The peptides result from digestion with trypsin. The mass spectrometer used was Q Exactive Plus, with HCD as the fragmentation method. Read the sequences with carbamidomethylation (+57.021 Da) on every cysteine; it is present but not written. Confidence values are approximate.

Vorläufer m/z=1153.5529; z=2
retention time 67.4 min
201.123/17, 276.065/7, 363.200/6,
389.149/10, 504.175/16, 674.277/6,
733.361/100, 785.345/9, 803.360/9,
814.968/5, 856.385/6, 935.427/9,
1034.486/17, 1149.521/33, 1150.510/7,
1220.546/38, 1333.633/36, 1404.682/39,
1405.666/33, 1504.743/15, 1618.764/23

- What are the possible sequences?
  #1 VTVDCLDVALADVSDPWSTSR (99%)

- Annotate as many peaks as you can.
  363.20,y(3)
733.36,y(6)
935.43,y(8)
1034.49,y(9)
1149.52,y(10)
1220.55,y(11)
1333.63,y(12)
1404.68,y(13)
1618.76,y(15)
201.12,b(2)
803.36,b(7)
785.35,b(7)-H2O
276.07,internal DC
389.15,internal DCL
504.18,internal DCLD

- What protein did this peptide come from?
  DUF2948 domain-containing protein (CCNA_02434, A0A0H3CAM6), residues 120 to 140.

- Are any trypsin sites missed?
  Zero missed sites.

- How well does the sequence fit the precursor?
  The m/z calculates to 1153.5521, so the error is +0.7 ppm.